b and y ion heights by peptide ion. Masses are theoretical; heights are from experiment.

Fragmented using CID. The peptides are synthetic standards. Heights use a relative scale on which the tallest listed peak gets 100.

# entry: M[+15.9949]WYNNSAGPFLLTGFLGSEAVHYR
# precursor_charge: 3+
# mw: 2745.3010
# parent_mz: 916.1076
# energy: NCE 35
mass,Height (%),Ion
1207.100,100.0,y22(2+)
1125.569,77.0,y21(2+)
932.491,68.0,y17(2+)
968.010,62.0,y18(2+)
1011.526,60.0,y19(2+)
1068.547,49.0,y20(2+)
903.981,36.0,y16(2+)
725.271,18.0,b5
334.122,16.0,b2
497.185,15.0,b3
774.389,12.0,y6
861.421,12.0,y7
883.340,11.0,b7
475.241,9.0,y3
645.347,9.0,y5
781.920,9.0,y14(2+)
611.228,8.0,b4
1235.617,8.0,y11
812.303,7.0,b6
574.310,6.0,y4
618.312,6.0,y11(2+)
1031.527,6.0,y9
1336.664,6.0,y12
1300.140,5.0,y23(2+)
668.836,4.0,y12(2+)
1184.483,4.0,b10
338.182,3.0,y2
516.267,3.0,y9(2+)
918.443,3.0,y8
940.362,3.0,b8
1178.595,3.0,y10
1297.567,3.0,b11
387.698,2.0,y6(2+)
459.725,2.0,y8(2+)
855.454,2.0,y15(2+)
1286.602,2.0,b23(2+)
1449.749,2.0,y13
589.801,1.0,y10(2+)
1205.070,1.0,b22(2+)

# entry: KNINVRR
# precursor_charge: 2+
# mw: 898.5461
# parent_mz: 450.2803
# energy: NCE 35
mass,Height (%),Ion
175.119,100.0,y1
725.442,100.0,b6
386.233,92.3,y6(2+)
430.288,23.1,y3
544.331,19.2,y4
657.415,19.2,y5
329.211,15.4,y5(2+)
356.229,11.5,b3
771.458,11.5,y6
243.145,7.7,b2
272.669,7.7,y4(2+)
331.220,7.7,y2
363.224,7.7,b6(2+)
569.341,7.7,b5

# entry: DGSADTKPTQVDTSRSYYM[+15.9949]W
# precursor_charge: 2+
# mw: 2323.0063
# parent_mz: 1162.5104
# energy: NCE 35
mass,Height (%),Ion
1104.997,100.0,y19(2+)
1649.726,78.1,y13
939.938,69.9,y15(2+)
1109.472,43.8,y8
1215.549,27.4,b12
1224.499,19.2,y9
825.367,16.4,y13(2+)
1060.465,16.4,b19(2+)
889.414,12.3,y14(2+)
1100.522,11.0,b11
1323.567,11.0,y10
547.199,9.6,b6
997.452,8.2,y16(2+)
1001.453,6.8,b10
1076.486,6.8,y18(2+)
675.294,5.5,b7
986.948,5.5,b18(2+)
1008.424,5.5,y7
921.392,4.1,y6
1032.970,4.1,y17(2+)
1451.626,4.1,y11
446.152,2.7,b5
515.196,2.7,y3
658.802,2.7,b13(2+)
873.395,2.7,b9
905.416,2.7,b17(2+)
1552.674,2.7,y12
1559.730,2.7,b15
1777.821,2.7,y14
1809.825,2.7,b17
765.291,1.4,y5
772.347,1.4,b8
1316.596,1.4,b13
1972.888,1.4,b18

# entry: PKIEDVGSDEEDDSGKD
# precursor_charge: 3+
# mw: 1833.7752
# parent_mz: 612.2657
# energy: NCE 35
mass,Height (%),Ion
851.376,100.0,b16(2+)
636.247,33.0,y6
765.290,25.0,y7
758.818,20.0,b14(2+)
535.754,19.0,b10(2+)
715.302,19.0,b13(2+)
657.788,17.0,b12(2+)
787.329,17.0,b15(2+)
471.232,16.0,b9(2+)
600.275,14.0,b11(2+)
739.398,14.0,b7
521.220,13.0,y5
682.377,13.0,b6
826.430,11.0,b8
406.193,10.0,y4
583.309,9.0,b5
894.332,9.0,y8
319.161,8.0,y3
548.699,7.0,y10(2+)
577.210,7.0,y11(2+)
941.457,6.0,b9
505.183,5.0,y9(2+)
1009.359,4.0,y9
1070.500,4.0,b10
413.719,3.0,b8(2+)
447.670,3.0,y8(2+)
468.282,3.0,b4
748.779,3.0,y14(2+)
262.140,2.0,y2
339.239,2.0,b3
341.692,2.0,b6(2+)
370.203,2.0,b7(2+)
383.148,2.0,y7(2+)
626.744,2.0,y12(2+)
684.258,2.0,y13(2+)
805.321,2.0,y15(2+)
1153.413,2.0,y11
226.155,1.0,b2

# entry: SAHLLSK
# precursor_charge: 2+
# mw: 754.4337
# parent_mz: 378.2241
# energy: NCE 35
mass,Height (%),Ion
299.190,100.0,y5(2+)
597.372,21.0,y5
460.313,19.0,y4
334.708,10.0,y6(2+)
296.135,9.0,b3
347.229,9.0,y3
234.145,7.0,y2
409.219,7.0,b4
522.303,7.0,b5
609.336,6.0,b6
159.076,5.0,b2
147.113,4.0,y1

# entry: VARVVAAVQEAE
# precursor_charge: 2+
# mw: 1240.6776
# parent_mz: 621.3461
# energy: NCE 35
mass,Height (%),Ion
766.493,100.0,b8
547.819,63.0,b11(2+)
476.199,56.0,y4
512.301,54.0,b10(2+)
667.425,35.0,b7
525.351,29.0,b5
894.552,27.0,b9
575.267,23.0,y5
1023.595,21.0,b10
717.341,19.0,y7
596.388,18.0,b6
571.812,13.0,y11(2+)
646.304,10.0,y6
219.098,7.0,y2
1094.632,7.0,b11
348.140,5.0,y3
426.282,4.0,b4
447.780,4.0,b9(2+)
816.410,3.0,y8
327.214,2.0,b3
383.750,2.0,b8(2+)
536.293,2.0,y10(2+)
915.478,2.0,y9

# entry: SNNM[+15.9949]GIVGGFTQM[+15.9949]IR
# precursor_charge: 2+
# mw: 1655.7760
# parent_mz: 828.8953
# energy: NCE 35
mass,Height (%),Ion
925.456,100.0,y8
1024.524,72.0,y9
811.413,34.0,y6
868.435,22.0,y7
664.345,20.0,y5
728.358,18.0,y13(2+)
1194.630,14.0,y11
633.266,13.0,b6
732.334,13.0,b7
671.336,9.0,y12(2+)
597.819,8.0,y11(2+)
563.297,7.0,y4
435.238,5.0,y3
569.308,5.0,y10(2+)
785.379,5.0,y14(2+)
789.356,5.0,b8
993.446,5.0,b10
1482.672,5.0,b14
463.161,3.0,b4
1094.494,3.0,b11
1137.609,3.0,y10
1222.552,3.0,b12
1341.665,3.0,y12
1369.588,3.0,b13
288.203,2.0,y2
512.766,2.0,y9(2+)
316.125,1.0,b3
846.377,1.0,b9

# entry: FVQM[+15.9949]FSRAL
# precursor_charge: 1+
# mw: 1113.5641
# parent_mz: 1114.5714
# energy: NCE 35
mass,Height (%),Ion
912.440,100.0,b7
983.477,82.9,b8
593.341,28.6,y5
967.503,12.9,y8
669.307,10.0,b5
740.376,10.0,y6
359.240,7.1,y3
446.272,7.1,y4
756.339,7.1,b6
868.435,7.1,y7
522.238,5.7,b4
375.203,2.9,b3

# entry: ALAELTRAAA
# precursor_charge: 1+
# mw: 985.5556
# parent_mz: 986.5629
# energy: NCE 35
mass,Height (%),Ion
915.526,100.0,y9
755.441,87.0,b7
602.362,73.0,y6
897.515,59.0,b9
826.478,22.0,b8
385.208,8.0,b4
599.340,8.0,b6
802.442,8.0,y8
388.230,6.0,y4
489.278,5.0,y5
498.292,5.0,b5
731.405,5.0,y7

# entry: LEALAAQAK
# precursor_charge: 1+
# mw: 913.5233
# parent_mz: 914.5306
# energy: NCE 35
mass,Height (%),Ion
672.404,100.0,y7
768.425,72.0,b8
417.246,45.0,y4
697.388,45.0,b7
488.283,41.0,y5
569.329,34.0,b6
601.367,32.0,y6
498.292,26.0,b5
314.171,16.0,b3
346.208,15.0,y3
427.255,11.0,b4
801.446,9.0,y8

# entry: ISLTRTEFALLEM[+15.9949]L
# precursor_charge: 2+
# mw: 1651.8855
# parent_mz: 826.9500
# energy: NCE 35
mass,Height (%),Ion
1132.636,100.0,b10
761.403,96.8,b13(2+)
1245.720,60.3,b11
705.385,58.7,y6
521.264,39.7,y4
1019.552,38.1,b9
948.515,30.2,b8
1374.763,27.0,b12
510.280,25.4,b9(2+)
634.348,23.8,y5
279.137,15.9,y2
408.180,15.9,y3
687.885,14.3,b12(2+)
801.446,14.3,b7
852.454,12.7,y7
726.892,11.1,y12(2+)
623.364,9.5,b11(2+)
672.404,7.9,b6
1082.544,7.9,y9
619.826,6.3,y10(2+)
474.761,4.8,b8(2+)
571.356,4.8,b5
770.408,4.8,y13(2+)
1238.645,4.8,y10
981.496,3.2,y8
670.350,1.6,y11(2+)
1521.798,1.6,b13

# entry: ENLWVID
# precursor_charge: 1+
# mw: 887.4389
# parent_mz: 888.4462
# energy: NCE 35
mass,Height (%),Ion
755.409,100.0,b6
642.325,91.0,b5
543.256,19.0,b4
357.177,5.0,b3
532.277,5.0,y4
645.361,4.0,y5
759.404,1.0,y6

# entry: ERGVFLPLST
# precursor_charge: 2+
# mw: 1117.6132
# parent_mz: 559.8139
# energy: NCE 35
mass,Height (%),Ion
702.393,100.0,b6
417.234,97.1,y4
500.285,80.0,b9(2+)
912.530,34.3,b8
530.318,17.1,y5
456.769,14.3,b8(2+)
400.227,11.4,b7(2+)
589.309,11.4,b5
207.098,8.6,y2
286.151,8.6,b2
442.241,8.6,b4
495.293,5.7,y9(2+)
677.387,5.7,y6
999.562,2.9,b9